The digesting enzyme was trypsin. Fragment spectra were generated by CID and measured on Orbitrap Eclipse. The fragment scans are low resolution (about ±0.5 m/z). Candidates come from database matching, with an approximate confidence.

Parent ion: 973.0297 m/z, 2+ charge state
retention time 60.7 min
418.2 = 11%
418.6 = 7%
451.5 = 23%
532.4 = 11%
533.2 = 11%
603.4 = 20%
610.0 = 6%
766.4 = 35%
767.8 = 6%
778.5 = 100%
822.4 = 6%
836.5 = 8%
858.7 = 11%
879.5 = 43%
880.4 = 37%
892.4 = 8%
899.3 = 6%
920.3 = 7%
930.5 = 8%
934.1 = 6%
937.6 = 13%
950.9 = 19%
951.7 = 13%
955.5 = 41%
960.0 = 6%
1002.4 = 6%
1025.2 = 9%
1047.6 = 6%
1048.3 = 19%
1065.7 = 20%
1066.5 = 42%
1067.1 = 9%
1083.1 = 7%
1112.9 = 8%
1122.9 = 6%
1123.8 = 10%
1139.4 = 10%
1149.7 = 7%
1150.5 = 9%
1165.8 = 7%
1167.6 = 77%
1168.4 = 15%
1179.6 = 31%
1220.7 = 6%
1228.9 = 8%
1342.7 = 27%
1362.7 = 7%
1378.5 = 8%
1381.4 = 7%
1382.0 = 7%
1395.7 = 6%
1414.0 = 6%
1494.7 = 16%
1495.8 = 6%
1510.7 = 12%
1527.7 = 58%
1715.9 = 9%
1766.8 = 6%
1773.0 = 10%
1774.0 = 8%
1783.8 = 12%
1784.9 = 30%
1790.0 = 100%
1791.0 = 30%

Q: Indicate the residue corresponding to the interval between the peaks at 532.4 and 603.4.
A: The distance between the peaks is 71.0, which fits the residue mass of alanine (A), 71.0.

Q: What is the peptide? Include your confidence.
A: [+304.2071]-INAYNGETPTEK[+304.2071]
Assignment confidence: near certain, 99%

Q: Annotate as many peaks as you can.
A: 418.2 [b1], 451.5 [y1], 532.4 [b2], 603.4 [b3], 766.4 [b4], 778.5 [y4], 879.5 [y5], 920.3 [b6-NH3], 937.6 [b6], 1047.6 [y7-H2O], 1065.7 [y7], 1066.5 [b7], 1149.7 [b8-H2O], 1150.5 [b8-NH3], 1167.6 [b8], 1168.4 [b8 iso1], 1179.6 [y8], 1342.7 [y9], 1395.7 [y10-H2O], 1494.7 [b11], 1495.8 [b11 iso1], 1510.7 [y11-NH3], 1527.7 [y11]

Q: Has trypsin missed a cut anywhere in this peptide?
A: None present.

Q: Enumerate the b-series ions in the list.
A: b1, b2, b3, b4, b6, b7, b8 and b11.

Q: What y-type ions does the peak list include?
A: y1, y4, y5, y7, y8, y9 and y11.